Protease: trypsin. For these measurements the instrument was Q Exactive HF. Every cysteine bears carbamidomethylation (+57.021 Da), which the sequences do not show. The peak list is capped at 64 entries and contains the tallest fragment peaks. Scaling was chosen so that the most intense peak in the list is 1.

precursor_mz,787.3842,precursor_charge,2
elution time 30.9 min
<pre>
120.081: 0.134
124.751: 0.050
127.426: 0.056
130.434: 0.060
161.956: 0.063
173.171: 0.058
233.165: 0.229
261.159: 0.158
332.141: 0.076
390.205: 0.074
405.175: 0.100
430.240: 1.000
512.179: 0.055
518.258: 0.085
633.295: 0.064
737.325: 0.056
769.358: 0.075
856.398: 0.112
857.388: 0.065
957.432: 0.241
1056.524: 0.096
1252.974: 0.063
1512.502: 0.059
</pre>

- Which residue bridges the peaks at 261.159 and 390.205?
  The gap equals 129.046 and corresponds to glutamate (E), which has a residue mass of 129.043.

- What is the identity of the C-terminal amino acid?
  Arginine (R).

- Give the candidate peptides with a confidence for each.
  {"IFEQVTSHSDPASR": "99%"}

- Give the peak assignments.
  120.08 (immonium F), 233.17 (a2), 261.16 (b2), 390.21 (b3), 405.18 (int(FEQ)), 430.24 (y4), 518.26 (b4), 769.36 (y7), 856.40 (y8), 957.43 (y9), 1056.52 (y10)

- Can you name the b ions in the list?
  b2, b3 and b4.

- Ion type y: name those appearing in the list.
  y4, y7, y8, y9 and y10.

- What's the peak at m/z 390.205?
  Peak at m/z 390.205, assigned b3: the first 3 residues (IFE), charge 1+.